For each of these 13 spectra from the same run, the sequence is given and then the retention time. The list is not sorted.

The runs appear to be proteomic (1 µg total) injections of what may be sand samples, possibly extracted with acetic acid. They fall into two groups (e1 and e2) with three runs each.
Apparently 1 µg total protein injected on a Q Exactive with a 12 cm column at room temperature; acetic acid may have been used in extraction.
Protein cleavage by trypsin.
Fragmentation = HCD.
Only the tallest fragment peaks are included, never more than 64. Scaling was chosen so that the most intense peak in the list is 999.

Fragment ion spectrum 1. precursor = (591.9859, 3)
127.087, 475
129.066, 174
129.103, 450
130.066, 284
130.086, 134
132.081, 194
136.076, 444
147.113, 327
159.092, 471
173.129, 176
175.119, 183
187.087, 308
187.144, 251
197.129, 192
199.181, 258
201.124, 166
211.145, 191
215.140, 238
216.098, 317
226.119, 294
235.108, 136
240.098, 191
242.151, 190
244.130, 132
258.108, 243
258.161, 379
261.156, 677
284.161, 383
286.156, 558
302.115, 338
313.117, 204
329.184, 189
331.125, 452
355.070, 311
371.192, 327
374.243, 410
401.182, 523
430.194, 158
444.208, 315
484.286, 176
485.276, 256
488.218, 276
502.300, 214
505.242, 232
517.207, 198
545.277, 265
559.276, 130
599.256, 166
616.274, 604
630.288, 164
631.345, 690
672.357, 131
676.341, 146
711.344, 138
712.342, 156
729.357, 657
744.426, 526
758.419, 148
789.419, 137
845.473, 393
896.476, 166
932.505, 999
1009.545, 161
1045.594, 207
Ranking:
- VWDSQILSTLEQINK - very strong
Peak labels: 147.113 y1, 261.156 y2, 374.243 y3, 502.300 y4, 631.345 y5, 744.426 y6, 845.473 y7, 932.505 y8, 1045.594 y9, 286.156 b2, 401.182 b3, 488.218 b4, 616.274 b5, 729.357 b6, 129.103 y1-H2O, 130.086 y1-NH3, 244.130 y2-NH3, 484.286 y4-H2O, 485.276 y4-NH3, 711.344 b6-H2O, 258.161 a2, 173.129 internal LS-CO, 187.144 internal TL-CO, 197.129 internal TL-H2O, 201.124 internal LS, 215.140 internal TL, 216.098 internal SQ, 240.098 internal EQ-H2O, 242.151 internal QI, 258.108 internal EQ, 302.115 internal WD, 313.117 internal DSQ-H2O, 329.184 internal SQI, 331.125 internal DSQ, 371.192 internal LEQ, 444.208 internal DSQI, 517.207 internal WDSQ, 159.092 imm W
tR = 75.4 min

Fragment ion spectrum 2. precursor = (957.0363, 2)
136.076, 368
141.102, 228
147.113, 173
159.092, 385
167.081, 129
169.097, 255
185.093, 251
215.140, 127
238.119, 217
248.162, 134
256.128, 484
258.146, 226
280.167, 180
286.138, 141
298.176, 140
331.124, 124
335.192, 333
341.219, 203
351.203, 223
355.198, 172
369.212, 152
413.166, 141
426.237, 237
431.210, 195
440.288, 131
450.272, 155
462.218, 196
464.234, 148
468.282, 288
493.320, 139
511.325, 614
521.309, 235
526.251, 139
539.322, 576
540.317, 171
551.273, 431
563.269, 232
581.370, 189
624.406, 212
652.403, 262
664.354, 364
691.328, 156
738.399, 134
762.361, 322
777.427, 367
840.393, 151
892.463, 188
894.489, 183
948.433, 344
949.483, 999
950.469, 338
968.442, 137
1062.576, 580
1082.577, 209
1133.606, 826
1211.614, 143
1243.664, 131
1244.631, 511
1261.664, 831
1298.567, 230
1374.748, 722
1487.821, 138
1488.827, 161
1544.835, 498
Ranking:
- APSLGLIQALGDILSESTK - very strong
Peak labels: 147.113 y1, 248.162 y2, 335.192 y3, 464.234 y4, 551.273 y5, 664.354 y6, 777.427 y7, 892.463 y8, 949.483 y9, 1062.576 y10, 1133.606 y11, 1261.664 y12, 1374.748 y13, 1487.821 y14, 1544.835 y15, 169.097 b2, 256.128 b3, 369.212 b4, 426.237 b5, 539.322 b6, 652.403 b7, 1243.664 y12-H2O, 1244.631 y12-NH3, 238.119 b3-H2O, 351.203 b4-H2O, 521.309 b6-H2O, 141.102 a2, 341.219 a4, 511.325 a6, 624.406 a7, 167.081 internal PS-H2O, 185.093 internal PS, 258.146 internal SLG, 280.167 internal PSL-H2O, 286.138 internal LGD, 298.176 internal PSL, 355.198 internal PSLG, 468.282 internal PSLGL, 581.370 internal PSLGLI, 1488.827 y14 isotope
Further peaks fit a co-eluting peptide: TSELVYNQESEWAEQQWAQTGEEK, charge 3, m/z 957.43; its peaks: 431.210 b4, 462.218 y4, 563.269 y5, 691.328 y6, 762.361 y7
tR = 98.7 min

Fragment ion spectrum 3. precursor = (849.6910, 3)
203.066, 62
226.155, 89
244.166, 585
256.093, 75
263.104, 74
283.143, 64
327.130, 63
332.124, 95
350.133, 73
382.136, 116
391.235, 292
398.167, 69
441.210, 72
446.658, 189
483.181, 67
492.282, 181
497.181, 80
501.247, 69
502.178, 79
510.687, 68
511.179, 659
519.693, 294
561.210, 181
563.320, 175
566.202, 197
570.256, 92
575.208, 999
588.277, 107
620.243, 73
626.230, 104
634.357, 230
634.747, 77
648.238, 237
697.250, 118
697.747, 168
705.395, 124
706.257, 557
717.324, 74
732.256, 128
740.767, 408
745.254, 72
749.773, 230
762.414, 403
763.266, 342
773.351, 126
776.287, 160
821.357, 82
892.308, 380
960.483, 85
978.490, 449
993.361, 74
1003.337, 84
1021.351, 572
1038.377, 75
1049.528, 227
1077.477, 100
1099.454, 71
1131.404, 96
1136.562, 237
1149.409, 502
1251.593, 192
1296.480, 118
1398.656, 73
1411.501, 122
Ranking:
- (+42.01)-SEDHHDEEQFDSAESGAAATFPK - very strong
Peak labels: 244.166 y2, 391.235 y3, 492.282 y4, 563.320 y5, 634.357 y6, 705.395 y7, 762.414 y8, 978.490 y10, 1049.528 y11, 1136.562 y12, 1251.593 y13, 1398.656 y14, 511.179 b4, 256.093 b4++, 648.238 b5, 763.266 b6, 382.136 b6++, 892.308 b7, 446.658 b7++, 1021.351 b8, 1149.409 b9, 575.208 b9++, 1296.480 b10, 1411.501 b11, 706.257 b11++, 749.773 b12++, 226.155 y2-H2O, 960.483 y10-H2O, 745.254 b6-H2O, 1003.337 b8-H2O, 502.178 b8-H2O++, 1131.404 b9-H2O, 566.202 b9-H2O++, 697.250 b11-H2O++, 697.747 b11-NH3++, 740.767 b12-H2O++, 776.287 b13-H2O++, 483.181 a4, 620.243 a5, 993.361 a8, 203.066 internal DS, 263.104 internal FD, 332.124 internal FDS-H2O, 350.133 internal FDS
tR = 41.0 min

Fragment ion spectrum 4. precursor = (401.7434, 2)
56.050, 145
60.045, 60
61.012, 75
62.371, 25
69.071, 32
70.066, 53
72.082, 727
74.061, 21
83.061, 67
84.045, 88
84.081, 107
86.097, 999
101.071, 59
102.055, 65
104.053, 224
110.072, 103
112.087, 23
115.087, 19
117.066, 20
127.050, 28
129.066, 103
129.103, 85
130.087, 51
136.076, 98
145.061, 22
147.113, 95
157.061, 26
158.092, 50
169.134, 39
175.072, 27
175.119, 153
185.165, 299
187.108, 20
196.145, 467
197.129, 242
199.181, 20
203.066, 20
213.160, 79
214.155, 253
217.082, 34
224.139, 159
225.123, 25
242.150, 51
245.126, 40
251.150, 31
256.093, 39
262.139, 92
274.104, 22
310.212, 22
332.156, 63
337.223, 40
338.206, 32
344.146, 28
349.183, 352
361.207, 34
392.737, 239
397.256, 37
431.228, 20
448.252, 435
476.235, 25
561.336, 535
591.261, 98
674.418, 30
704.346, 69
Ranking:
- QIIVSSR - very strong
Peak labels: 175.119 y1, 349.183 y3, 448.252 y4, 561.336 y5, 674.418 y6, 242.150 b2, 158.092 y1-NH3, 245.126 y2-NH3, 332.156 y3-NH3, 431.228 y4-NH3, 224.139 b2-H2O, 225.123 b2-NH3, 337.223 b3-H2O, 338.206 b3-NH3, 101.071 a1, 214.155 a2, 392.737 prec-H2O++, 157.061 internal SS-H2O, 175.072 internal SS, 185.165 internal IV-CO, 187.108 internal VS, 213.160 internal IV, 60.045 imm S, 72.082 imm V, 84.045 imm Q-NH3, 86.097 imm L/I, 112.087 imm R-NH3
tR = 13.6 min

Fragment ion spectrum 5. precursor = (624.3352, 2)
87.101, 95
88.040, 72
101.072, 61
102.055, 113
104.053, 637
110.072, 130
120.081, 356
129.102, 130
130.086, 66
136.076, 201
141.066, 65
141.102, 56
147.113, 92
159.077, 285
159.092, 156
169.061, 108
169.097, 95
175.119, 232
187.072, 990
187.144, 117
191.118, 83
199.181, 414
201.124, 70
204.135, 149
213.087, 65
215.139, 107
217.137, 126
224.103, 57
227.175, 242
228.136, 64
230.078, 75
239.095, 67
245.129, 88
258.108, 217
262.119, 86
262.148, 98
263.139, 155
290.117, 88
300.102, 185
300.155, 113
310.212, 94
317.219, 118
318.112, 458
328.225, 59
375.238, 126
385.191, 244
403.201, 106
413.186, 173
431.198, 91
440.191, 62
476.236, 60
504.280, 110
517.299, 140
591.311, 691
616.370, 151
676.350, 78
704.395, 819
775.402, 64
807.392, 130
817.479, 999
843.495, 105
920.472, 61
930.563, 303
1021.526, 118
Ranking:
- EGMILLSELSR - strong
Peak labels: 175.119 y1, 262.148 y2, 375.238 y3, 504.280 y4, 591.311 y5, 704.395 y6, 817.479 y7, 930.563 y8, 187.072 b2, 318.112 b3, 431.198 b4, 169.061 b2-H2O, 300.102 b3-H2O, 413.186 b4-H2O, 102.055 a1, 159.077 a2, 290.117 a3, 403.201 a4, 201.124 internal LS, 104.053 imm M
Further peaks fit a co-eluting peptide: LLTLMSLAEEK, charge 2, m/z 624.35; its peaks: 147.113 y1, 227.175 b2, 328.225 b3, 476.236 y4, 676.350 y6, 807.392 y7, 920.472 y8, 1021.526 y9
tR = 61.9 min

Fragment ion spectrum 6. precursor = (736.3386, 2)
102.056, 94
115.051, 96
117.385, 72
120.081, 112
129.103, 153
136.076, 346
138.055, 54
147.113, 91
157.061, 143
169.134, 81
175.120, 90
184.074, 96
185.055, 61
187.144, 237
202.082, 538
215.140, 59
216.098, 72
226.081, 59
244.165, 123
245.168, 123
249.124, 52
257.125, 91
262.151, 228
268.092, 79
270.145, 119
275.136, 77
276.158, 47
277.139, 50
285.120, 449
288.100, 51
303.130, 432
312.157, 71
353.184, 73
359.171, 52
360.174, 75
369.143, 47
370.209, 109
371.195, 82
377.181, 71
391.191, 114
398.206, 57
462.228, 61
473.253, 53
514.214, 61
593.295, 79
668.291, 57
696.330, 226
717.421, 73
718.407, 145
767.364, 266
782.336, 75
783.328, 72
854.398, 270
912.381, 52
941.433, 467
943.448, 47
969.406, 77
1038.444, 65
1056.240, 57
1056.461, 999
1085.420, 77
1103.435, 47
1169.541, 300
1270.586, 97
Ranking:
- SNTIDSSASFAESR - very strong
Peak labels: 175.120 y1, 262.151 y2, 391.191 y3, 462.228 y4, 696.330 y6, 767.364 y7, 854.398 y8, 941.433 y9, 1056.461 y10, 1169.541 y11, 1270.586 y12, 202.082 b2, 303.130 b3, 1038.444 y10-H2O, 184.074 b2-H2O, 185.055 b2-NH3, 285.120 b3-H2O, 398.206 b4-H2O, 514.214 b5-NH3, 275.136 a3, 187.144 internal TI-CO, 215.140 internal TI, 216.098 internal NT, 377.181 internal ASFA, 102.056 imm E, 120.081 imm F
tR = 28.6 min

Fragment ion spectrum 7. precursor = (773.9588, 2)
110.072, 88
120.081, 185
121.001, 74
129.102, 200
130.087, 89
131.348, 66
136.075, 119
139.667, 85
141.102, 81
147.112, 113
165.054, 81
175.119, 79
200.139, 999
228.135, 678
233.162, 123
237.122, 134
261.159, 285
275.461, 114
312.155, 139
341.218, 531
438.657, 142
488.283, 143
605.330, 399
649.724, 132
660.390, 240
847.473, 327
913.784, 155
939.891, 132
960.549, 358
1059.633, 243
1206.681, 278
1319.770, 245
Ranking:
- NILFVINKPDVFK - very strong
Peak labels: 147.112 y1, 605.330 y5, 847.473 y7, 960.549 y8, 1059.633 y9, 1206.681 y10, 1319.770 y11, 660.390 y11++, 228.135 b2, 341.218 b3, 488.283 b4, 129.102 y1-H2O, 130.087 y1-NH3, 200.139 a2, 261.159 internal LF, 312.155 internal PDV, 120.081 imm F
tR = 4.6 min

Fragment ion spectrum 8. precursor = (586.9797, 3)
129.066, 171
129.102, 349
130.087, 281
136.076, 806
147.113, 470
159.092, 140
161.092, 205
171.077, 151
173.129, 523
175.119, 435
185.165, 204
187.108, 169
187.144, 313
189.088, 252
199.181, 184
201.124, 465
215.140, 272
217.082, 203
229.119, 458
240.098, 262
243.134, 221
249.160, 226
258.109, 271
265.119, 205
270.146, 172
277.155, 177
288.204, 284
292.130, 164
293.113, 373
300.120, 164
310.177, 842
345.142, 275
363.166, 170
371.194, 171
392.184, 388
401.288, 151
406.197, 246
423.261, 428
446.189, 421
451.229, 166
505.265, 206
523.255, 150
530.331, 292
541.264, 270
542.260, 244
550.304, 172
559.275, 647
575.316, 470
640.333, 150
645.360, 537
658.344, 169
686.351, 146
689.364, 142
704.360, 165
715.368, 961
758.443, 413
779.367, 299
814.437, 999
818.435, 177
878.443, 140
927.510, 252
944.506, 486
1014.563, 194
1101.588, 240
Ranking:
- TSEQLVSSLVEYIYK - very strong
Peak labels: 147.113 y1, 310.177 y2, 423.261 y3, 715.368 y5, 814.437 y6, 1101.588 y9, 189.088 b2, 446.189 b4, 559.275 b5, 658.344 b6, 129.102 y1-H2O, 130.087 y1-NH3, 171.077 b2-H2O, 300.120 b3-H2O, 541.264 b5-H2O, 640.333 b6-H2O, 161.092 a2, 173.129 internal SL-CO, 187.108 internal VS, 201.124 internal SL, 217.082 internal SE, 229.119 internal VE, 240.098 internal EQ-H2O, 249.160 internal YI-CO, 258.109 internal EQ, 265.119 internal EY-CO, 277.155 internal YI, 293.113 internal EY, 345.142 internal SEQ, 371.194 internal EQL, 392.184 internal VEY, 406.197 internal EYI, 505.265 internal LVEY, 136.076 imm Y
Further peaks fit a co-eluting peptide: YQALNVEGEIDELLR, charge 3, m/z 587.97; its peaks: 175.119 y1, 288.204 y2, 292.130 b2, 363.166 b3, 401.288 y3, 530.331 y4, 645.360 y5, 689.364 b6, 758.443 y6, 944.506 y8
tR = 79.1 min

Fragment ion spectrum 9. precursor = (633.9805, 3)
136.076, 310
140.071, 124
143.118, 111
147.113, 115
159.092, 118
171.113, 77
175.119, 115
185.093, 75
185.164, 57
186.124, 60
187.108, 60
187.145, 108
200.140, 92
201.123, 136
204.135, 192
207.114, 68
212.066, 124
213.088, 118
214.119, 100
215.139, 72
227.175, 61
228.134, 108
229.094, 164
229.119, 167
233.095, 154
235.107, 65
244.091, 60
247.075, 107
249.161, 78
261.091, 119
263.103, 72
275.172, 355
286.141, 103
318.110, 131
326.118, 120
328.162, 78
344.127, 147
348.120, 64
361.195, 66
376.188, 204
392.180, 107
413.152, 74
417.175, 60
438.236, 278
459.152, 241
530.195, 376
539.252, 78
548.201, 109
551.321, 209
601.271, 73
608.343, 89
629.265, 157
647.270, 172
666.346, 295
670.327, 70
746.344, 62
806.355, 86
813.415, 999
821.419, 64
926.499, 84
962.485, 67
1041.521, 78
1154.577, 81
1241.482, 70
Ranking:
- ETMDAVVNNIFDLYAGK - very strong
Peak labels: 147.113 y1, 204.135 y2, 275.172 y3, 438.236 y4, 551.321 y5, 666.346 y6, 813.415 y7, 926.499 y8, 1154.577 y10, 548.201 b5, 647.270 b6, 746.344 b7, 186.124 y2-H2O, 187.108 y2-NH3, 213.088 b2-H2O, 344.127 b3-H2O, 459.152 b4-H2O, 530.195 b5-H2O, 629.265 b6-H2O, 143.118 internal AV-CO, 171.113 internal AV, 200.140 internal NI-CO, 201.123 internal DL-CO, 207.114 internal YA-CO, 214.119 internal VN, 228.134 internal NI, 229.094 internal NN, 229.119 internal DL, 233.095 internal TM, 235.107 internal YA, 247.075 internal MD, 263.103 internal FD, 286.141 internal DAV, 318.110 internal MDA, 328.162 internal VNN, 348.120 internal TMD, 376.188 internal IFD, 392.180 internal DLY, 539.252 internal FDLY, 136.076 imm Y
tR = 85.7 min

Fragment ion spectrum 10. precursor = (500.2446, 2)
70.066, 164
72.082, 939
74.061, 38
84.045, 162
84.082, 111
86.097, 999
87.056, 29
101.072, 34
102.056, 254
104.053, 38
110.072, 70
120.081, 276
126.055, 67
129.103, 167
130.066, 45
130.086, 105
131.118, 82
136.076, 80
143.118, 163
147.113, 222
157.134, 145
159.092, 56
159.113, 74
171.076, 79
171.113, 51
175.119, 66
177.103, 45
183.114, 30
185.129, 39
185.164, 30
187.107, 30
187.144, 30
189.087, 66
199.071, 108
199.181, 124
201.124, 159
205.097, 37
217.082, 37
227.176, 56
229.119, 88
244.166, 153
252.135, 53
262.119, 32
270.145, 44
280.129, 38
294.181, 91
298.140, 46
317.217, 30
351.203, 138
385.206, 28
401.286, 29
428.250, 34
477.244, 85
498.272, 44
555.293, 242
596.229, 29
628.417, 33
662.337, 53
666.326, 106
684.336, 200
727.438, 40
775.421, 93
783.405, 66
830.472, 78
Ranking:
- ESVEGFGFK - very strong
Peak labels: 147.113 y1, 294.181 y2, 351.203 y3, 498.272 y4, 555.293 y5, 684.336 y6, 783.405 y7, 217.082 b2, 129.103 y1-H2O, 130.086 y1-NH3, 666.326 y6-H2O, 199.071 b2-H2O, 298.140 b3-H2O, 102.056 a1, 189.087 a2, 159.113 internal SV-CO, 177.103 internal GF-CO, 187.107 internal SV, 201.124 internal VE-CO, 205.097 internal GF, 229.119 internal VE, 262.119 internal GFG, 72.082 imm V, 84.045 imm E-H2O, 84.082 imm K-NH3, 120.081 imm F
tR = 39.4 min

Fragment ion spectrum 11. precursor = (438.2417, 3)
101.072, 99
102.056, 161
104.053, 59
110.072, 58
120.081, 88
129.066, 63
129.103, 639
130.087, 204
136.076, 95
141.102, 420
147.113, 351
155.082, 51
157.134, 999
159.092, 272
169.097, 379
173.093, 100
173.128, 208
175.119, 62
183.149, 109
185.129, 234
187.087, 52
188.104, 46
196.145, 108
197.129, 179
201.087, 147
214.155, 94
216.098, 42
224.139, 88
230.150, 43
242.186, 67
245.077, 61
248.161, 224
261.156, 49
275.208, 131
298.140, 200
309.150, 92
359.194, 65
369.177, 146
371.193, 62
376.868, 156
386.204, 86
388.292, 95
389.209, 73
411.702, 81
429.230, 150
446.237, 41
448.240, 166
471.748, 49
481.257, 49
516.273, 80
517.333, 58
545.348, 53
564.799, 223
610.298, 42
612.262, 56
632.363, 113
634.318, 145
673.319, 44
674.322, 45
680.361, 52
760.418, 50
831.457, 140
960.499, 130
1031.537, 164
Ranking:
- ALPAEAQDELKK - very strong
Peak labels: 147.113 y1, 275.208 y2, 388.292 y3, 517.333 y4, 632.363 y5, 760.418 y6, 831.457 y7, 960.499 y8, 1031.537 y9, 516.273 y9++, 564.799 y10++, 376.868 y10+++, 185.129 b2, 129.103 y1-H2O, 130.087 y1-NH3, 471.748 y8-H2O++, 157.134 a2, 298.140 internal PAE, 369.177 internal PAEA, 612.262 internal PAEAQD, 101.072 imm Q, 102.056 imm E
tR = 23.1 min

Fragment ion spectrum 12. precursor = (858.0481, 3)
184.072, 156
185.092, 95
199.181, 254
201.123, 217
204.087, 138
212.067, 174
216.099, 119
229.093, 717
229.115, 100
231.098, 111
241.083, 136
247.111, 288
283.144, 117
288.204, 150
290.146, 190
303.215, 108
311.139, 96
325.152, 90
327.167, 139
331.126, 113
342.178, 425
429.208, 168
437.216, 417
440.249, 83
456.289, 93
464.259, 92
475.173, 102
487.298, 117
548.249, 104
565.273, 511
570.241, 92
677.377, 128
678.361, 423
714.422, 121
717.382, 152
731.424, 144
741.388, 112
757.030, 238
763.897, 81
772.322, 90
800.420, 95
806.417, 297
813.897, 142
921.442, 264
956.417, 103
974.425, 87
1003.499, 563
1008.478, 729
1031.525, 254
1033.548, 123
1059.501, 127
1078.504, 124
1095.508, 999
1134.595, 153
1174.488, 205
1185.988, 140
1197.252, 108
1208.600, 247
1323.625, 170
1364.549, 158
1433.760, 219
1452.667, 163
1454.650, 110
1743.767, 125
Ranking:
- NNLSSSGETTEEDLSSDQLQFDR - very strong
Peak labels: 290.146 y2, 437.216 y3, 565.273 y4, 283.144 y4++, 678.361 y5, 806.417 y6, 921.442 y7, 1008.478 y8, 1095.508 y9, 548.249 y9++, 1208.600 y10, 1323.625 y11, 1452.667 y12, 229.093 b2, 342.178 b3, 429.208 b4, 1364.549 b13, 212.067 b2-NH3, 325.152 b3-NH3, 772.322 b8-NH3, 974.425 b10-NH3, 201.123 internal LS, 231.098 internal ET, 331.126 internal SDQ
tR = 48.2 min

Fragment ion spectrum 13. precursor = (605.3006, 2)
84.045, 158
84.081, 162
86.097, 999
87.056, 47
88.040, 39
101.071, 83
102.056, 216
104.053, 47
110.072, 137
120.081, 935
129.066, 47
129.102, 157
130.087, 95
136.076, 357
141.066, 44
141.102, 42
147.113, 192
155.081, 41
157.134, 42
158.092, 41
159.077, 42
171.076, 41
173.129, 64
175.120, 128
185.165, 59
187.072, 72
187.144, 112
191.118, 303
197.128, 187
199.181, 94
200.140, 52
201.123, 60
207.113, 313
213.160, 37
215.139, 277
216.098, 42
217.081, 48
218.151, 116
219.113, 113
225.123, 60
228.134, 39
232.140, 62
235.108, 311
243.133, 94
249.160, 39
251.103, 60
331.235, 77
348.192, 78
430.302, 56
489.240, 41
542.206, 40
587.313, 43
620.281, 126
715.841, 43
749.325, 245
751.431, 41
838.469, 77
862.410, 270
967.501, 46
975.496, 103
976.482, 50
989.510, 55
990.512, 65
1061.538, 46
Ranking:
- AYIIEMQEGR - very strong
Peak labels: 175.120 y1, 232.140 y2, 489.240 y4, 620.281 y5, 749.325 y6, 862.410 y7, 975.496 y8, 235.108 b2, 348.192 b3, 158.092 y1-NH3, 207.113 a2, 84.045 imm E-H2O, 86.097 imm L/I, 101.071 imm Q, 102.056 imm E, 104.053 imm M, 136.076 imm Y
tR = 37.5 min